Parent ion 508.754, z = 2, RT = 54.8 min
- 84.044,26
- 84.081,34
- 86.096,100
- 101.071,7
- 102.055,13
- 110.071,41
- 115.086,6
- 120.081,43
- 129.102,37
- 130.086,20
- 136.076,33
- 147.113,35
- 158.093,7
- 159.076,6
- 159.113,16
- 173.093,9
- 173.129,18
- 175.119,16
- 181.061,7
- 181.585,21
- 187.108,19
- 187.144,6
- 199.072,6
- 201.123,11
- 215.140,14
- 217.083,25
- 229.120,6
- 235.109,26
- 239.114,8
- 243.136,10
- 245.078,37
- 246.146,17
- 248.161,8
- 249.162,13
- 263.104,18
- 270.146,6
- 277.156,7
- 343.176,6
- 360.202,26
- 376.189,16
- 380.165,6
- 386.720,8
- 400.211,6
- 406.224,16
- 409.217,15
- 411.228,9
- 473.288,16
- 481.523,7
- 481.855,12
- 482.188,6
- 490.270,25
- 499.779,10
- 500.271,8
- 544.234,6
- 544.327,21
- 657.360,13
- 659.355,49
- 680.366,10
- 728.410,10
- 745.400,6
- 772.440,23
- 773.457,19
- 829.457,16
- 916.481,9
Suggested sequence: DEIDAIGGAR
ID confidence: almost certain
Intensity explained: 34%
Backbone bonds with an ion: 6 of 9
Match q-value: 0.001
From protein: 26S proteasome regulatory subunit 7 (PSMC2, P35998)
Location: 275-284
Organism: Homo sapiens
Specificity: one end was not made by the enzyme
Order not fixed by the main ion series: D1-E2, G7-A9
Peak assignments: 84.044: E-H2O immonium, 86.096: L/I immonium, 102.055: E immonium, 158.093: y1-NH3, 175.119: y1, 217.083: a2, 245.078: b2, 343.176: y4-NH3, 360.202: y4, 386.720: y8(2+), 473.288: y5, 544.234: b5, 544.327: y6, 659.355: y7, 772.440: y8

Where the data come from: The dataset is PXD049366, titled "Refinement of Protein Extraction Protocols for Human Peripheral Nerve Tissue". Species of origin: Homo sapiens. Experimental condition: material: sural nerve tissue, fresh frozen; extract: RIPA buffer then 8 M urea, Bullet Blender; dose: 10000 µg tissue. Proteins were digested with trypsin. Acquisition: HCD on Orbitrap Eclipse.